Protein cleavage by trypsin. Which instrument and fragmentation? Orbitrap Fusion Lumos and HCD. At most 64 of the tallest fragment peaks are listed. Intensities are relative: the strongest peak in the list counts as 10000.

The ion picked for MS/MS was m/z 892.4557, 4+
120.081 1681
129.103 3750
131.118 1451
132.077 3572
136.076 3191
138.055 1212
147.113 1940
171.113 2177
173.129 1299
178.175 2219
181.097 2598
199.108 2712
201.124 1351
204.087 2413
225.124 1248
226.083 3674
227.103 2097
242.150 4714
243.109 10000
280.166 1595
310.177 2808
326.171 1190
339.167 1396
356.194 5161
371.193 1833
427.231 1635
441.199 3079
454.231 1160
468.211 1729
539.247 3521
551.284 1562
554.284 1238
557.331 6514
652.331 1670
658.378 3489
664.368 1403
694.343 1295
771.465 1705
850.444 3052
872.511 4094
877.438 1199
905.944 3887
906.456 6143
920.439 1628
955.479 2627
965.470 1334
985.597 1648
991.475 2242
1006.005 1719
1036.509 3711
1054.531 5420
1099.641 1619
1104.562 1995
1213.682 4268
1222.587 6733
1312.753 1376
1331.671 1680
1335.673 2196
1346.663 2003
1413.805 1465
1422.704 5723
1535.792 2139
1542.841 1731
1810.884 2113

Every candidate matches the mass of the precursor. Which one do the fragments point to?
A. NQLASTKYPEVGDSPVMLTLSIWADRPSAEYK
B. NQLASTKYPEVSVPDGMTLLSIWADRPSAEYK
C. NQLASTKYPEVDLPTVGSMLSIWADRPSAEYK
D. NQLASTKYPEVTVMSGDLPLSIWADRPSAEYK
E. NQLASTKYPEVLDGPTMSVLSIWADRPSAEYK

(C)
Series b and y, matched ions: 14 for A, 14 for B, 20 for C, 14 for D and 15 for E.

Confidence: high, 99%
Labelled peaks: 129.103 [y1-H2O]; 136.076 [imm. Y]; 147.113 [y1]; 171.113 [int. PT-CO]; 173.129 [int. TV-CO]; 181.097 [int. PT-H2O]; 199.108 [int. PT]; 201.124 [int. TV]; 226.083 [b2-NH3]; 227.103 [int. PE]; 242.150 [int. QL]; 243.109 [b2]; 310.177 [y2]; 326.171 [int. PEV]; 339.167 [b3-NH3]; 356.194 [b3]; 427.231 [b4]; 441.199 [int. PEVD]; 554.284 [int. PEVDL]; 694.343 [y6]; 850.444 [y7]; 877.438 [y15++]; 905.944 [y16++]; 955.479 [y17++]; 965.470 [y8]; 1006.005 [y18++]; 1036.509 [y9]; 1054.531 [y19++]; 1222.587 [y10]; 1335.673 [y11]; 1346.663 [b12]; 1422.704 [y12]; 1535.792 [y13]; 1810.884 [y16]